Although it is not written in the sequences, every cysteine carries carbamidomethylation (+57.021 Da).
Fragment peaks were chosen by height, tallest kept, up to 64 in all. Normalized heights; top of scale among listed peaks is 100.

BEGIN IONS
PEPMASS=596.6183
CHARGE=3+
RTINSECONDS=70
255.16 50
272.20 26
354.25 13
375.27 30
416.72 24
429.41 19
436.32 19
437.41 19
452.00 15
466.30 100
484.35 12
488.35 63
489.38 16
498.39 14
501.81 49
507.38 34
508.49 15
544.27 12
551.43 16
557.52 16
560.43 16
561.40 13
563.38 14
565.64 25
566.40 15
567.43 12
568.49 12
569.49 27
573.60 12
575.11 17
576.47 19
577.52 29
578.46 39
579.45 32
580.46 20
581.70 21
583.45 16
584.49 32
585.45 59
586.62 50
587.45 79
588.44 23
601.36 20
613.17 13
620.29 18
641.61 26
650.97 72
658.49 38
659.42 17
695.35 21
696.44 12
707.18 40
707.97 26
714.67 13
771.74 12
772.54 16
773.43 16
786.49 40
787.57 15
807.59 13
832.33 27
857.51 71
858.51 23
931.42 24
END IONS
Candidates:
* (+42.01)-YDDAPNNVAQAVIEAR (60%)
Neutral mass: 1786.833 Da
Ion assignments:
| m/z | ion |
|---|---|
| 375.27 | y3 |
| 429.41 | y8^2+ |
| 466.30 | b8^2+ |
| 488.35 | y4 |
| 489.38 | y4 13C |
| 501.81 | b9^2+ |
| 507.38 | b4 |
| 508.49 | b4 13C |
| 587.45 | y5 |
| 588.44 | y5 13C |
| 601.36 | b11^2+ |
| 641.61 | y12^2+ |
| 650.97 | b12^2+ |
| 658.49 | y6 |
| 659.42 | y6 13C |
| 707.18 | b13^2+ |
| 786.49 | y7 |
| 787.57 | y7 13C |
| 807.59 | b15^2+ |
| 832.33 | b7 |
| 857.51 | y8 |
| 858.51 | y8 13C |
| 931.42 | b8 |

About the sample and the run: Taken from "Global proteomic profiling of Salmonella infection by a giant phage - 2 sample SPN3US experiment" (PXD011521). Digestion of the proteins employed trypsin. The mass spectrometer used for acquisition was LTQ Orbitrap Velos. Fragments were measured at unit resolution, so match them within 0.5 m/z.